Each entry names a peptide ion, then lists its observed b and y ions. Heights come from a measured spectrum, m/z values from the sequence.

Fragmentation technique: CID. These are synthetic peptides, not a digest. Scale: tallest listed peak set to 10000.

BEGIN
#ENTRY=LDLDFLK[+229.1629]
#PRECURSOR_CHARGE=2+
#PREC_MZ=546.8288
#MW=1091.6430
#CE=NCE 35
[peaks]
pic 376.28 intensité 10000 [y1]
pic 489.36 intensité 8398 [y2]
pic 604.30 intensité 5000 [b5]
pic 717.38 intensité 4800 [b6]
pic 636.43 intensité 3501 [y3]
pic 457.23 intensité 2400 [b4]
pic 490.29 intensité 2300 [y6++]
pic 751.46 intensité 2000 [y4]
pic 432.77 intensité 1801 [y5++]
pic 229.12 intensité 700 [b2]
pic 864.54 intensité 600 [y5]
pic 342.20 intensité 500 [b3]
pic 979.57 intensité 100 [y6]
END

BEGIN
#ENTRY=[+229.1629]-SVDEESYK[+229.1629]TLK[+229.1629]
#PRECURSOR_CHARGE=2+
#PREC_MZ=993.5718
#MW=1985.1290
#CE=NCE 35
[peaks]
pic 728.43 intensité 10000 [y8++]
pic 531.30 intensité 7500 [b3]
pic 1455.85 intensité 5801 [y8]
pic 1197.76 intensité 3799 [y6]
pic 789.38 intensité 3000 [b5]
pic 376.28 intensité 2400 [y1]
pic 947.67 intensité 2400 [y4]
pic 590.41 intensité 2200 [y3]
pic 1326.80 intensité 2000 [y7]
pic 660.34 intensité 1899 [b4]
pic 805.94 intensité 1899 [b10++]
pic 1396.74 intensité 1801 [b8]
pic 1610.87 intensité 1700 [b10]
pic 749.40 intensité 1400 [b9++]
pic 599.38 intensité 1300 [y6++]
pic 1110.73 intensité 1300 [y5]
pic 1570.87 intensité 1300 [y9]
pic 489.36 intensité 1200 [y2]
pic 785.94 intensité 1200 [y9++]
pic 835.47 intensité 1200 [y10++]
pic 663.91 intensité 1100 [y7++]
pic 876.41 intensité 1100 [b6]
pic 1497.78 intensité 900 [b9]
pic 416.27 intensité 800 [b2]
pic 1039.48 intensité 800 [b7]
pic 317.20 intensité 700 [b1]
pic 698.87 intensité 700 [b8++]
pic 1669.94 intensité 500 [y10]
pic 555.87 intensité 400 [y5++]
END

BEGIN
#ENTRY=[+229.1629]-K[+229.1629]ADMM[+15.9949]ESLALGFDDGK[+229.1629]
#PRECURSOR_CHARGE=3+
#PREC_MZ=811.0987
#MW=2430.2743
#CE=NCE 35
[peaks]
pic 782.93 intensité 10000 [b10++]
pic 726.39 intensité 9253 [b9++]
pic 867.44 intensité 8506 [y6]
pic 433.30 intensité 3879 [y2]
pic 663.35 intensité 2986 [y4]
pic 980.53 intensité 2837 [y7]
pic 1000.00 intensité 2837 [b14++]
pic 634.32 intensité 2537 [b7++]
pic 548.32 intensité 2388 [y3]
pic 942.49 intensité 1940 [b13++]
pic 1051.56 intensité 1940 [y8]
pic 387.25 intensité 1791 [b3++]
pic 773.49 intensité 1045 [b3]
pic 884.97 intensité 895 [b12++]
pic 376.28 intensité 746 [y1]
pic 434.22 intensité 746 [y6++]
pic 490.77 intensité 448 [y7++]
pic 1164.65 intensité 448 [y9]
pic 1251.68 intensité 448 [y10]
pic 329.74 intensité 298 [b2++]
pic 526.29 intensité 298 [b5++]
pic 626.34 intensité 298 [y10++]
pic 1028.51 intensité 298 [b15++]
pic 1380.72 intensité 298 [y11]
pic 1451.76 intensité 298 [b9]
pic 1658.80 intensité 298 [y13]
pic 587.43 intensité 149 [b1]
pic 764.38 intensité 149 [y12++]
pic 829.90 intensité 149 [y13++]
END

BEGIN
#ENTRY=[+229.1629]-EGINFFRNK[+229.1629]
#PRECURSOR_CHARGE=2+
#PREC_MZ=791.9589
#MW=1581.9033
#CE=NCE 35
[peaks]
pic 612.86 intensité 10000 [y8++]
pic 376.28 intensité 5400 [y1]
pic 1224.71 intensité 4199 [y8]
pic 1207.64 intensité 3601 [b8]
pic 1054.60 intensité 2700 [y6]
pic 604.32 intensité 2100 [b8++]
pic 359.21 intensité 1801 [b1]
pic 490.32 intensité 1801 [y2]
pic 529.32 intensité 1400 [b3]
pic 643.36 intensité 1400 [b4]
pic 940.56 intensité 1100 [y5]
pic 646.42 intensité 1000 [y3]
pic 937.50 intensité 1000 [b6]
pic 584.35 intensité 900 [y7++]
pic 416.23 intensité 800 [b2]
pic 547.30 intensité 700 [b7++]
pic 1093.60 intensité 700 [b7]
pic 527.80 intensité 400 [y6++]
pic 1167.68 intensité 300 [y7]
END

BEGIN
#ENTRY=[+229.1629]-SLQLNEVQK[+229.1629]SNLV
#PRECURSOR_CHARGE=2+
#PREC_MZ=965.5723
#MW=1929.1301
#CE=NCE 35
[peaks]
pic 850.49 intensité 10000 [b11++]
pic 907.03 intensité 9199 [b12++]
pic 749.95 intensité 3799 [b9++]
pic 793.47 intensité 2500 [b10++]
pic 558.34 intensité 2300 [b3]
pic 914.51 intensité 2100 [b6]
pic 917.56 intensité 1899 [y6]
pic 1013.58 intensité 1500 [b7]
pic 1259.72 intensité 1500 [y9]
pic 671.43 intensité 1400 [b4]
pic 1016.63 intensité 1400 [y7]
pic 789.50 intensité 1300 [y5]
pic 785.47 intensité 1200 [b5]
pic 1145.67 intensité 1200 [y8]
pic 1141.64 intensité 1000 [b8]
pic 1372.80 intensité 900 [y10]
pic 430.29 intensité 800 [b2]
pic 750.93 intensité 800 [y11++]
pic 345.21 intensité 700 [y3]
pic 317.20 intensité 500 [b1]
pic 1500.86 intensité 500 [y11]
pic 807.47 intensité 200 [y12++]
pic 1613.94 intensité 200 [y12]
pic 686.90 intensité 100 [y10++]
END

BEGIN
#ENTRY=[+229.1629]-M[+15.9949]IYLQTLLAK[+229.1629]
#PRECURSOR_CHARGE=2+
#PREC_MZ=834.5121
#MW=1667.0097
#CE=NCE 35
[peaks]
pic 376.28 intensité 10000 [y1]
pic 1292.75 intensité 4399 [b9]
pic 774.53 intensité 3401 [y5]
pic 377.21 intensité 2900 [b1]
pic 490.29 intensité 2600 [b2]
pic 902.59 intensité 2600 [y6]
pic 766.44 intensité 2500 [b4]
pic 1178.73 intensité 2400 [y8]
pic 560.40 intensité 2100 [y3]
pic 447.31 intensité 2000 [y2]
pic 673.48 intensité 2000 [y4]
pic 653.35 intensité 1899 [b3]
pic 1291.82 intensité 1700 [y9]
pic 1015.67 intensité 1600 [y7]
pic 1108.63 intensité 1500 [b7]
pic 894.50 intensité 1400 [b5]
pic 995.54 intensité 1300 [b6]
pic 1221.71 intensité 1100 [b8]
pic 646.41 intensité 600 [y9++]
pic 508.34 intensité 200 [y7++]
pic 451.80 intensité 100 [y6++]
END